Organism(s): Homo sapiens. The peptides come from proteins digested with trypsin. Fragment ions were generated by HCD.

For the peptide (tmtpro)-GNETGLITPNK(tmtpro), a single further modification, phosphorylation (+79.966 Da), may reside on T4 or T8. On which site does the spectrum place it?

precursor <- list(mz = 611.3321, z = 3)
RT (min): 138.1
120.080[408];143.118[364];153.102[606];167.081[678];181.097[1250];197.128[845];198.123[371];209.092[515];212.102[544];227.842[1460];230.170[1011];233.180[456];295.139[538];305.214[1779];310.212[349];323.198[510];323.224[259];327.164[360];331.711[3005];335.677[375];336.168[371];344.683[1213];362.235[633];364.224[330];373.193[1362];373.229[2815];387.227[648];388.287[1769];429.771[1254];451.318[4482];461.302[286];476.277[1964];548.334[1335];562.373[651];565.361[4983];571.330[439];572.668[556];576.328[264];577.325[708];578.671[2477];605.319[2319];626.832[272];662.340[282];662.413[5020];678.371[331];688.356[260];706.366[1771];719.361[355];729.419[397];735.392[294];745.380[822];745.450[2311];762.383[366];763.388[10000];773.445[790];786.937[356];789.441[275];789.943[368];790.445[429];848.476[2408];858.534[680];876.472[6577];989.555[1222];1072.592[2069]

For b4+ at 706.366, b5+ at 763.388 and b6+ at 876.472, T8 gives a match and placement on T4 gives none. Answer: T8 ((tmtpro)-GNETGLIT(ph)PNK(tmtpro)).

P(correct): 99%
Interpreted peaks:
b5+ 763.388
b6+ 876.472
y3+ 662.413
y2+ 565.361
y1+ 451.318
y3++ 331.711
y4-H3PO4++ 373.229
prec-H3PO4+++ 578.671
a6+ 848.476
b3+ 605.319
y4-H3PO4+ 745.450
b8-H3PO4+ 1072.592
b2+ 476.277
tag ion 305.214
b4+ 706.366
y2-NH3+ 548.334
y5-H3PO4++ 429.771
b7+ 989.555
b5-H2O+ 745.380
a3+ 577.325
y5-H3PO4+ 858.534
b1+ 362.235
PN internal 212.102
y3-NH3++ 323.198
a4+ 678.371
a5+ 735.392
b4-H2O+ 688.356